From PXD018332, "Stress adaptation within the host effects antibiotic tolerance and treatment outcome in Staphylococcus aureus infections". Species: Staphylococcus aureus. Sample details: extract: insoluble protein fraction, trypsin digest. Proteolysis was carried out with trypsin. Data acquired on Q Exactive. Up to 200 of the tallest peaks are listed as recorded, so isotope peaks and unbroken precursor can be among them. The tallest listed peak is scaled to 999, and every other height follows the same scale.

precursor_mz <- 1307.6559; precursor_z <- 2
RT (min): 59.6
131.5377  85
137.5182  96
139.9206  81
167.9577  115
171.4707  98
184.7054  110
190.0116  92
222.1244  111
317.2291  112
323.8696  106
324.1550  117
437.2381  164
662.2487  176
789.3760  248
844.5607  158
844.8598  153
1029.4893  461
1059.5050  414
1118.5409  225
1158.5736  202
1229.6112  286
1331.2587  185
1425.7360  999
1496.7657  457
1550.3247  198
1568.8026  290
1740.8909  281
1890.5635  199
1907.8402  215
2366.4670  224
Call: AIEEEFGVTAAAPVAVAGAAGGADAAAEK 0.60
Measured neutral mass: 2613.297 Da
Identified fragments:
1425.7360: y17
1029.4893: b10-H2O
1496.7657: y18
1059.5050: y13
1229.6112: y15
789.3760: y9
1118.5409: b11
1158.5736: y14